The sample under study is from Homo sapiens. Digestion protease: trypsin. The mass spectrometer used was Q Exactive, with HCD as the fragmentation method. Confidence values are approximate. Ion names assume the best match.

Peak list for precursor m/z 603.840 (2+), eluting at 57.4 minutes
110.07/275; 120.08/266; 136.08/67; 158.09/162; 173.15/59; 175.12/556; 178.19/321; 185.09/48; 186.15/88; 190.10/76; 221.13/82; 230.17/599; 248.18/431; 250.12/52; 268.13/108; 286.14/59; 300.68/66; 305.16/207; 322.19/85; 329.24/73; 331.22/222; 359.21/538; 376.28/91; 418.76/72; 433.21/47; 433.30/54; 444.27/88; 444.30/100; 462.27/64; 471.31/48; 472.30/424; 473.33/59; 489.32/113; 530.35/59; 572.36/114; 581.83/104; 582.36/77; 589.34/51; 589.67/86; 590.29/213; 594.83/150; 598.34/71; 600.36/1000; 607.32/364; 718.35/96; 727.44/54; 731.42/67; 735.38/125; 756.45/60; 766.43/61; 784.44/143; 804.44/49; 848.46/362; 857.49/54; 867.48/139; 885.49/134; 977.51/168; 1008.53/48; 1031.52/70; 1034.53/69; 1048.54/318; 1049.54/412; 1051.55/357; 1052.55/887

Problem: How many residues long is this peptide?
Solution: Its length is 8 residues.

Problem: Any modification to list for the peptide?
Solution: Yes, modified as follows: a TMT 6/10/11-plex tag on the N-terminus.

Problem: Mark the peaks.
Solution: 120.08 [Imm-F] | 158.09 [y1-NH3] | 175.12 [y1] | 185.09 [internal PS] | 230.17 [intact tag] | 268.13 [internal PST-H2O] | 286.14 [internal PST] | 305.16 [y2-NH3] | 322.19 [y2] | 331.22 [a1] | 359.21 [b1] | 433.21 [internal PSTF] | 444.30 [a2] | 472.30 [b2] | 572.36 [a3] | 590.29 [y5-NH3] | 594.83 [parent-H2O²⁺] | 600.36 [b3] | 607.32 [y5] | 718.35 [y6-NH3] | 735.38 [y6] | 756.45 [a5] | 766.43 [b5-H2O] | 784.44 [b5] | 848.46 [y7] | 857.49 [a6] | 867.48 [b6-H2O] | 885.49 [b6]

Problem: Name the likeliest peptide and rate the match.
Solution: [+229.1629]-EIQPSTFR
Match probability: 99%
Other contenders: none

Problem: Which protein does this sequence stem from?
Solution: Decorin (DCN, P07585), residues 338 to 345.